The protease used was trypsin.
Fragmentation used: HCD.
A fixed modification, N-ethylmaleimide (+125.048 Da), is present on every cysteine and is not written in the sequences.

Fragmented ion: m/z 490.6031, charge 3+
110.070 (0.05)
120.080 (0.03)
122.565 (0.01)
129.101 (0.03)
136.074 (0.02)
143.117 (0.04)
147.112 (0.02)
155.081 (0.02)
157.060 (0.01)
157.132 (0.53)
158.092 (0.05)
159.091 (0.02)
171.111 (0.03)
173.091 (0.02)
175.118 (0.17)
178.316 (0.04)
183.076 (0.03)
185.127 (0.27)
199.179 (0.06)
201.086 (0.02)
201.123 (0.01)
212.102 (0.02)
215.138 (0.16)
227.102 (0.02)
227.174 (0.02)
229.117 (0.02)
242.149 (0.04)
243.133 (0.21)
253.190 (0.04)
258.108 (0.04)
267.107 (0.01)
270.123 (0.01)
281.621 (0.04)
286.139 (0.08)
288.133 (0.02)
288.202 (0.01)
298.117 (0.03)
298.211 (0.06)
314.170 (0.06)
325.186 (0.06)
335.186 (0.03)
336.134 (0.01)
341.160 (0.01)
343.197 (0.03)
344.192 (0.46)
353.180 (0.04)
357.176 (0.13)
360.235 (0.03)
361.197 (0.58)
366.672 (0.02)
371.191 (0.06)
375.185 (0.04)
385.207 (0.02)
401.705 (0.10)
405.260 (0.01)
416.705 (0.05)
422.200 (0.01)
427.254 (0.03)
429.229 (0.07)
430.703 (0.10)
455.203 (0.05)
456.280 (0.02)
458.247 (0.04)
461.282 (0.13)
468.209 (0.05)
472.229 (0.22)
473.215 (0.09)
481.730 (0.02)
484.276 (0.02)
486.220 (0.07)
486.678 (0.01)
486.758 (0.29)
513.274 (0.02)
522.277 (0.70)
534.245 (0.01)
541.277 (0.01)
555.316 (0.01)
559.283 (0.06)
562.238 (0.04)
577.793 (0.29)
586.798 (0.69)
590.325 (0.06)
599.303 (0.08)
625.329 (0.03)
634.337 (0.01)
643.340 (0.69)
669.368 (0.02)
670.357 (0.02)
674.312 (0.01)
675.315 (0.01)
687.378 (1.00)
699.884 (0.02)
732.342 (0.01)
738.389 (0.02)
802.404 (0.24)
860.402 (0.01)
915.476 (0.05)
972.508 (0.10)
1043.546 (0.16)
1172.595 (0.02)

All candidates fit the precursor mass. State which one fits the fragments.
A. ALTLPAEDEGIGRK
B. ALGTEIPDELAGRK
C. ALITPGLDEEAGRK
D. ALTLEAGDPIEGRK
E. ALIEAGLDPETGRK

E (ALIEAGLDPETGRK). Counting the matched b and y ions gives 5 for A, 7 for B, 8 for C, 5 for D and 21 for E.

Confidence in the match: high, 99%
Labelled peaks:
* 147.112 = y(1)
* 360.235 = y(3)
* 461.282 = y(4)
* 590.325 = y(5)
* 687.378 = y(6)
* 344.192 = y(6)++
* 802.404 = y(7)
* 401.705 = y(7)++
* 458.247 = y(8)++
* 972.508 = y(9)
* 486.758 = y(9)++
* 1043.546 = y(10)
* 522.277 = y(10)++
* 1172.595 = y(11)
* 586.798 = y(11)++
* 643.340 = y(12)++
* 429.229 = y(12)+++
* 699.884 = y(13)++
* 185.127 = b(2)
* 298.211 = b(3)
* 427.254 = b(4)
* 555.316 = b(6)
* 129.101 = y(1)-H2O
* 669.368 = y(6)-H2O
* 670.357 = y(6)-NH3
* 335.186 = y(6)-H2O++
* 513.274 = y(10)-H2O++
* 577.793 = y(11)-H2O++
* 634.337 = y(12)-H2O++
* 157.132 = a(2)
* 143.117 = int GL-CO
* 171.111 = int GL
* 173.091 = int EA-CO
* 183.076 = int EA-H2O
* 199.179 = int LI-CO
* 201.086 = int EA
* 201.123 = int LD-CO
* 215.138 = int IE-CO
* 227.102 = int PE
* 227.174 = int LI
* 229.117 = int LD
* 242.149 = int AGL
* 243.133 = int IE
* 258.108 = int EAG
* 286.139 = int GLD
* 314.170 = int IEA
* 357.176 = int AGLD
* 371.191 = int IEAG